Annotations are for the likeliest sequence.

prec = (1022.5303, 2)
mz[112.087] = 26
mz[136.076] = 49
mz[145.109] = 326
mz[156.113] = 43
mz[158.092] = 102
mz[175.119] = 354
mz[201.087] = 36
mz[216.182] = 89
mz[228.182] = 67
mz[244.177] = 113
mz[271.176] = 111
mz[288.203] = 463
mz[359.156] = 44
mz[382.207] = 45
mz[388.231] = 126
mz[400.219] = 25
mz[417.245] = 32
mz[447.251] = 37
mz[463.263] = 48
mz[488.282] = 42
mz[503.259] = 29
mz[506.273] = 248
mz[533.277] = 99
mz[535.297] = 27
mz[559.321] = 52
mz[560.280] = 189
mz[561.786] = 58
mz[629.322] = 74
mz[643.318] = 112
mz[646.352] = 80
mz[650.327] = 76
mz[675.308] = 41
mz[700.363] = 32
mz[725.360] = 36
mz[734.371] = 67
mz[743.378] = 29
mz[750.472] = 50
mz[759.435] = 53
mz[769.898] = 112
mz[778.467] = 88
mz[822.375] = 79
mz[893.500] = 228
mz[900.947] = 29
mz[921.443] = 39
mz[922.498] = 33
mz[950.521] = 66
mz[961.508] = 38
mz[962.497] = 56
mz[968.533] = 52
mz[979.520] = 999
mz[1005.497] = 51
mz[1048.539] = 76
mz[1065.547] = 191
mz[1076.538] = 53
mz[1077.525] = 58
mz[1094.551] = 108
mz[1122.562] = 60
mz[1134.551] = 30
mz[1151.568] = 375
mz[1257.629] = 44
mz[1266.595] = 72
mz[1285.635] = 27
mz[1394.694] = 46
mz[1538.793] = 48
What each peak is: y1 (175.119); y2 (288.203); y3 (417.245); y4 (488.282); y5 (559.321); y6 (646.352); y7 (759.435); y8 (922.498); y9 (979.520); y10 (1094.551); y11 (1151.568); y12 (1266.595); y13 (1538.793); y13++ (769.898); y15++ (900.947); b1 (244.177); b3 (506.273); b4 (778.467); b5 (893.500); b6 (950.521); b7 (1065.547); b8 (1122.562); b8++ (561.786); b9 (1285.635); b9++ (643.318); b11++ (743.378); y1-NH3 (158.092); y2-NH3 (271.176); y3-NH3 (400.219); y6-NH3 (629.322); y9-H2O (961.508); y9-NH3 (962.497); y10-H2O (1076.538); y10-NH3 (1077.525); y11-NH3 (1134.551); b11-H2O++ (734.371); a1 (216.182); a4 (750.472); a9 (1257.629); int. AE (201.087); int. SAAE (359.156); int. DK[iTRAQ4plex] (388.231); int. DK[iTRAQ4plex]D (503.259); int. FDK[iTRAQ4plex] (535.297); int. DK[iTRAQ4plex]DG (560.280); int. FDK[iTRAQ4plex]D (650.327); imm. R-NH3 (112.087); imm. Y (136.076); intact tag (145.109)
Top candidate: [iTRAQ4plex]-VFDK[iTRAQ4plex]DGN[Deamidated]GYISAAELR [firm]
Mods: an iTRAQ 4-plex tag on the N-terminus, an iTRAQ 4-plex tag on K4 and deamidation on N7 | Chemical formula: C85[13C]6H142N22[15N]2O29 | Error: -2.7 ppm | Intensity explained: 88% | Bond coverage: 14 of 15 | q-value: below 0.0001 | Measured neutral mass: 2043.046 Da | Residues whose order the peaks leave open: F2-D3

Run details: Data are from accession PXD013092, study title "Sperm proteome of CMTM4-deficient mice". The sample analysed here came from Mus musculus. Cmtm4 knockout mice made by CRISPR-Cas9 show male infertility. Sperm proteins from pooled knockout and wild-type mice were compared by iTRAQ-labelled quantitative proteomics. Experimental condition: material: sperm; itraq mix: Cmtm4 knockout and wild type. Proteins were subjected to digestion with trypsin. Run on Q Exactive.